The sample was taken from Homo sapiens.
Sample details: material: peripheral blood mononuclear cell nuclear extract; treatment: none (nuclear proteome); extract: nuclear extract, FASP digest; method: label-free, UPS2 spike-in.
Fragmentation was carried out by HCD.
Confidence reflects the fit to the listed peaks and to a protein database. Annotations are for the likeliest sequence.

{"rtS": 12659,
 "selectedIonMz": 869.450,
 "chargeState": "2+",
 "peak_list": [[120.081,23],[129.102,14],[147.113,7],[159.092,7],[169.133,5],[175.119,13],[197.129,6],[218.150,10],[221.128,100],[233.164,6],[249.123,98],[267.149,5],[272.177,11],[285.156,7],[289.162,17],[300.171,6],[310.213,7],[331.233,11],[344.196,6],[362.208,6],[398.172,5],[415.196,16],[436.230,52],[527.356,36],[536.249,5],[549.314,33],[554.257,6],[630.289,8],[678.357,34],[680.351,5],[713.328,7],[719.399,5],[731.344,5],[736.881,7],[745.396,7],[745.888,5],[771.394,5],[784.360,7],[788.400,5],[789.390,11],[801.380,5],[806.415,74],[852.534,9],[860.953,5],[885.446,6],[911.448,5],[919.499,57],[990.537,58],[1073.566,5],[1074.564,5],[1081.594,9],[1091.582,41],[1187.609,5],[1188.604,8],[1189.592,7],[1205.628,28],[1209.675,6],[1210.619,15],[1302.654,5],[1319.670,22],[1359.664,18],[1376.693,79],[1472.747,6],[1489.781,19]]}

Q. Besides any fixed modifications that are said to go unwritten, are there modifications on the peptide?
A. No, there is none to report.

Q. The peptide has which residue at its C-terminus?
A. Arginine (R)

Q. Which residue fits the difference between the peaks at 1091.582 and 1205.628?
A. The residue matching the gap of 114.046 is asparagine (N), residue mass 114.043.

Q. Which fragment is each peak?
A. 175.119 y1 +R, 289.162 y2 +N, 436.230 y3 +F, 549.314 y4 +I, 678.357 y5 +E, 806.415 y6 +Q, 919.499 y7 +I, 990.537 y8 +A, 1091.582 y9 +T, 1205.628 y10 +N, 1319.670 y11 +N, 1376.693 y12 +G, 1489.781 y13 +I, 745.396 y13^2, 249.123 b2 +TF, 362.208 b3 +I, 1189.592 b11, 788.400 y6-H2O, 789.390 y6-NH3, 1073.566 y9-H2O, 1074.564 y9-NH3, 1187.609 y10-H2O, 1188.604 y10-NH3, 1359.664 y12-NH3, 1472.747 y13-NH3, 736.881 y13-NH3^2, 344.196 b3-H2O, 630.289 b6-NH3, 221.128 a2, 285.156 internal IGN, 120.081 F immonium

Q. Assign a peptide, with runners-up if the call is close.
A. TFIGNNTAIQEIFNR
P(correct): 0.99

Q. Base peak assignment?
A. The ion a2 gives the peak at m/z 221.128; it corresponds to the first 2 residues (TF), charge 1+, minus CO.

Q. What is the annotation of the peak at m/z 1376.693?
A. m/z 1376.693 is y12: the last 12 residues (GNNTAIQEIFNR), charge 1+.